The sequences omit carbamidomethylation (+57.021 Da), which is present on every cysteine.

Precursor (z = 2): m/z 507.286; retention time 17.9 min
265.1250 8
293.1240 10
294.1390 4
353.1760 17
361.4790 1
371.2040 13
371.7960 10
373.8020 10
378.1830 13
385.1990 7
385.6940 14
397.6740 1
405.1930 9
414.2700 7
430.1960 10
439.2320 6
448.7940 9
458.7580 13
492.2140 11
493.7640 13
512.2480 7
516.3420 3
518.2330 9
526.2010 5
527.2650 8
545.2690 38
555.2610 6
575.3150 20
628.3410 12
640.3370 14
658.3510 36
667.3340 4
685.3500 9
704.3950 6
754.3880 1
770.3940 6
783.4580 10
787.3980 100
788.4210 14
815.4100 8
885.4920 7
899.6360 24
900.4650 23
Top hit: ILELSSHSK
Confidence in the match: 0.99
Formula: C44H76N12O15; Monoisotopic mass: 1012.5553 Da; Bond coverage: 4 of 8; Protein: Protein CR006 P-loop domain-containing protein (Fjoh_4395, A5FBL3); Species: Flavobacterium johnsoniae
Marked peaks:
mz,ion
371.2040,y3
545.2690,y5
658.3510,y6
787.3980,y7
527.2650,y5-H2O
640.3370,y6-H2O
385.1990,y7-H2O^2+
385.6940,y7-NH3^2+

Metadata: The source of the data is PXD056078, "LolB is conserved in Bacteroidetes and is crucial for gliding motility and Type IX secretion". This sample is of Flavobacterium johnsoniae origin. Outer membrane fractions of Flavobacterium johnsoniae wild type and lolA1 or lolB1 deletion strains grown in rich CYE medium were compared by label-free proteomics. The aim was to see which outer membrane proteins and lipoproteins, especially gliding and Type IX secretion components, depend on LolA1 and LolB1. Digestion: trypsin. The instrument was timsTOF Pro.